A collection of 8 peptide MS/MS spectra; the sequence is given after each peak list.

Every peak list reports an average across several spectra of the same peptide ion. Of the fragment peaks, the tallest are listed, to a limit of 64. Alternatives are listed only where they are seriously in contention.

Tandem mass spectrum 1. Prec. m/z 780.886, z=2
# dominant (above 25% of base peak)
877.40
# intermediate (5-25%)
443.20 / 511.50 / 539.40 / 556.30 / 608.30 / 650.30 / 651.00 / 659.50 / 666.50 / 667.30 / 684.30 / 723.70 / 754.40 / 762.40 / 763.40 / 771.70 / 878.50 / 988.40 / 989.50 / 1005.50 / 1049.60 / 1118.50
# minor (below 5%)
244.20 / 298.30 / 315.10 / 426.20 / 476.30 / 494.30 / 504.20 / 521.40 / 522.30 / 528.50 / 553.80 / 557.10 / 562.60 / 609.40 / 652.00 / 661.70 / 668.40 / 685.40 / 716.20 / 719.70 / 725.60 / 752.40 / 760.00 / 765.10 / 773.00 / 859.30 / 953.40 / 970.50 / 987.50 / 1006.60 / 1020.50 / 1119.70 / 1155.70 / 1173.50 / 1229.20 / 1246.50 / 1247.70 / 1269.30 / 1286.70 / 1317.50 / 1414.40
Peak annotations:
608.30  y5
877.40  y8 +PGD
1005.50  y9 +Q
1118.50  y10 +I
1246.50  y11 +Q
659.50  y12++ +A
315.10  b3 +NEA
443.20  b4 +Q
556.30  b5 +I
684.30  b6 +Q
953.40  b9 +PGD
1173.50  b11 +GY
1286.70  b12 +L
762.40  y7-H2O
987.50  y9-H2O
988.40  y9-NH3
426.20  b4-NH3
771.70  p-H2O++
609.40  y5 M+1
685.40  b6 M+1
878.50  y8 M+1
989.50  y9-NH3 M+1
1006.60  y9 M+1
1119.70  y10 M+1
1247.70  y11 M+1
Proposed peptide: NEAQIQPGDGYLQK
P(correct): 0.99
Theoretical neutral mass: 1559.7580 Da
Protein match: Myosin-51 (myo51, O74805)

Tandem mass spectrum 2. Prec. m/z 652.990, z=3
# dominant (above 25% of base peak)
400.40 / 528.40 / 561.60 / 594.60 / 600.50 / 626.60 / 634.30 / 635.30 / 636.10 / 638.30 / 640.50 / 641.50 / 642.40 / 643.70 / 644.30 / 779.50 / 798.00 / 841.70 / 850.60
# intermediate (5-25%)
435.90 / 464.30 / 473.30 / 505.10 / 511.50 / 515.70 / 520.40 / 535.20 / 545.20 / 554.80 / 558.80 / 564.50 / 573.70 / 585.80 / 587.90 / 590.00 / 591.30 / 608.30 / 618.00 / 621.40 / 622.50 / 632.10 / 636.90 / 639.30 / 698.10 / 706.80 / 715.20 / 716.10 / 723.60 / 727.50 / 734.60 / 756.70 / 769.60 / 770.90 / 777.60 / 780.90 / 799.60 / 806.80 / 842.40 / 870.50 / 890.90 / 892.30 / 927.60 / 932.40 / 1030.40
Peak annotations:
400.40  y3 +PQR
528.40  y4 +Q
769.60  y6 +LQ
870.50  y7 +T
927.60  y8 +G
850.60  y16++
779.50  b16++
892.30  b18++ +PQ
642.40  b14-H2O++
Proposed peptide: SAVSGNM[Oxidation]NPGVGTLQQPQR
P(correct): 0.90
Theoretical neutral mass: 1955.9483 Da
Protein match: GYF domain-containing protein mpd2 (mpd2, O36025)

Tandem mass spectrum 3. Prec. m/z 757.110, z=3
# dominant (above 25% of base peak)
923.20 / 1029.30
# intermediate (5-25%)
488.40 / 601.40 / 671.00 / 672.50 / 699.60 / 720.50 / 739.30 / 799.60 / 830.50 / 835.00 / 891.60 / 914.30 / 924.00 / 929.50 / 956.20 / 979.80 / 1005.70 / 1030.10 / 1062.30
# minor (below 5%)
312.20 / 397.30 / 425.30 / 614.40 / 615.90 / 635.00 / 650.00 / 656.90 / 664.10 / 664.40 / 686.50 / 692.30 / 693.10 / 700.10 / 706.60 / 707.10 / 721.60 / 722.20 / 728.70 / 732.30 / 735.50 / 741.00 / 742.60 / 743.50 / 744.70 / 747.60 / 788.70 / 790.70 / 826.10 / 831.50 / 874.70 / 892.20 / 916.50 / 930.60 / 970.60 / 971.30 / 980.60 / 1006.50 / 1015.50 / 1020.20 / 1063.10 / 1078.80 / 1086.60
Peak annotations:
488.40  y4
601.40  y5 +L
672.50  y6 +A
830.50  y8 +AS
929.50  y9 +V
635.00  y12++ +PEI
923.20  y18++
979.80  y19++ +L
1029.30  y20++ +V
312.20  b3 +IVV
425.30  b4 +L
614.40  b12++
671.00  b13++ +I
799.60  b16++ +VAS
835.00  b17++ +A
891.60  b18++ +L
956.20  b19++ +E
1005.70  b20++ +V
1062.30  b21++ +L
930.60  y9 M+1
Proposed peptide: IVVLPGDHIGPEIVASALEVLK
P(correct): 0.99
Theoretical neutral mass: 2268.3093 Da
Protein match: 3-isopropylmalate dehydrogenase (leu1, P18869)

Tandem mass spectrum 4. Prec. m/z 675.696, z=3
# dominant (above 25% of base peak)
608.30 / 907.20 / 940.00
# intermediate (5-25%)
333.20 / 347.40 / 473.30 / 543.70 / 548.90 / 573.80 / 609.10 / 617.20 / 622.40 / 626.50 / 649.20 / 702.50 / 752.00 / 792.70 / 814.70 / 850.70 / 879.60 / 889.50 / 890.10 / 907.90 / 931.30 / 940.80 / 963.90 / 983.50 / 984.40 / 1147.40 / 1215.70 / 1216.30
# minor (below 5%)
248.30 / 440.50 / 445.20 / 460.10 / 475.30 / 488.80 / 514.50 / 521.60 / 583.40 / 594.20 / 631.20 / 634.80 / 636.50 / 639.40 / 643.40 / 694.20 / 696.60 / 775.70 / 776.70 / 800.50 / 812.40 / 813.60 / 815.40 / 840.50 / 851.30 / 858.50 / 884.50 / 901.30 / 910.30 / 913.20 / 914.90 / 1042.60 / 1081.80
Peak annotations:
248.30  y2 +TK
347.40  y3 +V
475.30  y4 +Q
622.40  y5 +F
792.70  y7 +LG
879.60  y8 +S
1042.60  y9 +Y
907.90  y16++
884.50  b8
983.50  b9 +V
573.80  b10++ +Y
617.20  b11++ +S
702.50  b13++ +LG
889.50  b16++ +FQV
940.00  b17++ +T
1215.70  b11-H2O
608.30  b11-H2O++
931.30  b17-H2O++
984.40  b9 M+1
Proposed peptide: LPSLAEC[Carbamidomethyl]LVYSLGFQVTK
P(correct): 0.90
Theoretical neutral mass: 2024.0652 Da
Protein match: Chromatin structure-remodeling complex subunit rsc9 (rsc9, Q9P7W8)

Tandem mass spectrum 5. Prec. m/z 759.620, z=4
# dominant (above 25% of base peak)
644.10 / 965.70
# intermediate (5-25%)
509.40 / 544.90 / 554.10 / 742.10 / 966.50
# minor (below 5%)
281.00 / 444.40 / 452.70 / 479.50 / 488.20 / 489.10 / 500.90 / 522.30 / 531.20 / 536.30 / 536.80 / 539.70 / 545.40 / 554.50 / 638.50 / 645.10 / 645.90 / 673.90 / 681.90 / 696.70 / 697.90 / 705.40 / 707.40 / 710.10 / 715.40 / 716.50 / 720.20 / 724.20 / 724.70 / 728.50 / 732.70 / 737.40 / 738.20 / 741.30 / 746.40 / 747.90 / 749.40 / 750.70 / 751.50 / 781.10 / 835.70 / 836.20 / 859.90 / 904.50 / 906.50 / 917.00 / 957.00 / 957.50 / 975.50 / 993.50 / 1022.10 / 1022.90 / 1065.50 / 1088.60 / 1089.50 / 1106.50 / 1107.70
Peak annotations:
965.70  y17++
644.10  y17+++
681.90  y18+++ +L
1065.50  y19++ +S
1106.50  b11
554.10  b11++
724.20  b14++ +PDQ
781.10  b15++ +N
741.30  y6-H2O
975.50  b10-H2O
1088.60  b11-H2O
544.90  b11-H2O++
509.40  a5
1089.50  b11-H2O M+1
1107.70  b11 M+1
Proposed peptide: SALQHGQLASLPDQNEGSQTTLAM[Oxidation]HQTR
P(correct): 0.90
Theoretical neutral mass: 3034.4527 Da
Protein match: Protein big1 (big1, Q9Y7R6)

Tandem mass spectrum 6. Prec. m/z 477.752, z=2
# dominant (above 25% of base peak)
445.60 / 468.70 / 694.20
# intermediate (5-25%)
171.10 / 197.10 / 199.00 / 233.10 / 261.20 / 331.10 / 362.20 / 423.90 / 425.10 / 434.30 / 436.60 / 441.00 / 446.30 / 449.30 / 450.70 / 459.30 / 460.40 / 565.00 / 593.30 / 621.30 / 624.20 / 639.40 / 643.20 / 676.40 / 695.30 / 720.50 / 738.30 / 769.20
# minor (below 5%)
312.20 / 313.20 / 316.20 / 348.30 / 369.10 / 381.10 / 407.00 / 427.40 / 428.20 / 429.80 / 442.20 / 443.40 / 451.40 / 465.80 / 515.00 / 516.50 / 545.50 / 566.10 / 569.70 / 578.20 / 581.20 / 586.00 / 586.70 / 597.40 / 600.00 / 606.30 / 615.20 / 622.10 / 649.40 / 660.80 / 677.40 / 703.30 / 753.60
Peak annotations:
331.10  y3 +PSK
593.30  y5 +YV
694.20  y6 +T
261.20  b2 +M[Oxidation]L
362.20  b3 +T
624.20  b5 +YV
676.40  y6-H2O
606.30  b5-H2O
703.30  b6-H2O
233.10  a2
468.70  p-H2O++
695.30  y6 M+1
Proposed peptide: M[Oxidation]LTYVPSK
P(correct): 0.98
Theoretical neutral mass: 953.4892 Da
Protein match: Protein kinase gsk31 (gsk31, Q9URT9)

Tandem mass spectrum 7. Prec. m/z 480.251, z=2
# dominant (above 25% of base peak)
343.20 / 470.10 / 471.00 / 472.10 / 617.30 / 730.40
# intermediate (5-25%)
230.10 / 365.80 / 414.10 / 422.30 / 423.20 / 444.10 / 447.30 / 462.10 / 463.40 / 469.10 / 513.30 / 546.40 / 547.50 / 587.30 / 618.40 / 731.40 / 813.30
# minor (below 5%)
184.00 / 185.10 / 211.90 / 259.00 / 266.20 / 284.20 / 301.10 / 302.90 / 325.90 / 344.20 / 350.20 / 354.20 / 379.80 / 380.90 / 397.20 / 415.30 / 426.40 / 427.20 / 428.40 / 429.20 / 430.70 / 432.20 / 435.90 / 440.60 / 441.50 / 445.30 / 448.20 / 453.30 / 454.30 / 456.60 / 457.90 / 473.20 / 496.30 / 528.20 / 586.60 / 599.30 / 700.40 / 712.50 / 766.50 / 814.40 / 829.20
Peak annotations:
284.20  y2 +HK
447.30  y3 +Y
546.40  y4 +V
617.30  y5 +A
730.40  y6 +L
365.80  y6++
230.10  b2 +ND
343.20  b3 +L
513.30  b5 +AV
813.30  b7 +YH
266.20  y2-H2O
429.20  y3-H2O
397.20  b4-NH3
496.30  b5-NH3
471.00  p-H2O++
448.20  y3 M+1
547.50  y4 M+1
618.40  y5 M+1
731.40  y6 M+1
814.40  b7 M+1
Proposed peptide: NDLAVYHK
P(correct): 0.99
Theoretical neutral mass: 958.4872 Da
Protein match: Structural maintenance of chromosomes protein 3 (psm3, O42649)

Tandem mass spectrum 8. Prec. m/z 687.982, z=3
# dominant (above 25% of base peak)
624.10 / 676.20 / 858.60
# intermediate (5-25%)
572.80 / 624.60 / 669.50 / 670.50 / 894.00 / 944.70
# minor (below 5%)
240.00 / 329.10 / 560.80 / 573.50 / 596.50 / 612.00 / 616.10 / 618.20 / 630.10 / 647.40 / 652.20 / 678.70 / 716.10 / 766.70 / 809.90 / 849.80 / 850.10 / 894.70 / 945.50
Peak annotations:
716.10  y13++
858.60  y16++ +PST
894.00  y17++ +A
944.70  y18++ +T
624.10  y18-H2O+++
329.10  b4-H2O
Proposed peptide: SSTAPSTAESNNEHLSSSQK
P(correct): 0.90
Theoretical neutral mass: 2060.9247 Da
Protein match: Oxysterol-binding protein-like protein 1 (obp1, O94512)

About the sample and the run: The sample was prepared from Schizosaccharomyces pombe. How were the ions fragmented? By CID. Expect fragment mass errors of up to 0.5 m/z.